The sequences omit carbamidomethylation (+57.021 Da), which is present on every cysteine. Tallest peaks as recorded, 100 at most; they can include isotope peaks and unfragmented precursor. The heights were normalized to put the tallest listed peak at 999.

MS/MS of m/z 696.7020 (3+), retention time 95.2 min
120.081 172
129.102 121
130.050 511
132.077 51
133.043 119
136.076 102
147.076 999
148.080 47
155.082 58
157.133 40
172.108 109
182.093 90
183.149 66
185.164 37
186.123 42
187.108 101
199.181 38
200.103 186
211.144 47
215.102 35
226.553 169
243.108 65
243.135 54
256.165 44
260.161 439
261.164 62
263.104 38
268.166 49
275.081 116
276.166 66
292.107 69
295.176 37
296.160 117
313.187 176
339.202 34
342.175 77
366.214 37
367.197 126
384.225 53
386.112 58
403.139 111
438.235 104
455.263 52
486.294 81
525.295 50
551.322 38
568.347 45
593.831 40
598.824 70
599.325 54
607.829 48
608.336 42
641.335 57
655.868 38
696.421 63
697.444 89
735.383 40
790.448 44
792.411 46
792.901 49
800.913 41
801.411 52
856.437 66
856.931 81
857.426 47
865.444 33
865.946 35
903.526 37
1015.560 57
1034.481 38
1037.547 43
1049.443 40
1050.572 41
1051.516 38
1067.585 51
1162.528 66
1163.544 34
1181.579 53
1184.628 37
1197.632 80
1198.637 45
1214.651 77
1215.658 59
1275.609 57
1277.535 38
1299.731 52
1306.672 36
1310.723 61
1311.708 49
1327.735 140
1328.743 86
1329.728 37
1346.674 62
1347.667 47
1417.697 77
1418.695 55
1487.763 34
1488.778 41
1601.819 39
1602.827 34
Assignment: QAIAALIDRDFICNQVLQ
Reliability: 50%
Next best: QALAALIDRDFICNQVLQ (confidence 50%)
Precursor neutral mass: 2087.084 Da
Annotation (best match): 120.081 imm F, 130.050 y1-NH3, 133.043 imm C(cam), 147.076 y1, 148.080 y1 13C, 172.108 a2, 182.093 b2-H2O, 200.103 b2, 243.108 internal NQ, 243.135 y2-NH3, 256.165 internal AIA, 260.161 y2, 261.164 y2 13C, 263.104 internal DF, 275.081 internal CN, 295.176 b3-H2O, 296.160 b3-NH3, 313.187 b3, 342.175 internal NQV, 366.214 b4-H2O, 367.197 b4-NH3, 384.225 b4, 403.139 internal CNQ, 438.235 b5-NH3, 455.263 b5, 525.295 b10-H2O²⁺, 551.322 b6-NH3, 568.347 b6, 598.824 b11-H2O²⁺, 599.325 b11-H2O²⁺ 13C, 607.829 b11²⁺, 608.336 b11²⁺ 13C, 655.868 b12-NH3²⁺, 735.383 b13-H2O²⁺, 792.411 b14-H2O²⁺, 792.901 b14-NH3²⁺, 801.411 b14²⁺, 856.437 b15-H2O²⁺, 856.931 b15-NH3²⁺, 857.426 b15-NH3²⁺ 13C, 865.444 b15²⁺, 865.946 b15²⁺ 13C, 1050.572 b10-NH3, 1067.585 b10, 1197.632 b11-NH3, 1198.637 b11-NH3 13C, 1214.651 b11, 1215.658 b11 13C, 1275.609 y10-NH3, 1310.723 b12-NH3, 1327.735 b12, 1328.743 b12 13C, 1487.763 b13, 1488.778 b13 13C, 1601.819 b14, 1602.827 b14 13C

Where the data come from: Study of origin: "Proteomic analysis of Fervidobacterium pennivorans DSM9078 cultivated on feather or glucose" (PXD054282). The sample under study is from Fervidobacterium pennivorans DSM 9078. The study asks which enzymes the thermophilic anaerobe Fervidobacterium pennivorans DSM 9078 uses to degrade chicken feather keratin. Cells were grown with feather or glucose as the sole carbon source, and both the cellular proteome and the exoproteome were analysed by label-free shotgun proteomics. Proteins were subjected to digestion with trypsin. Recorded on Orbitrap Exploris 480.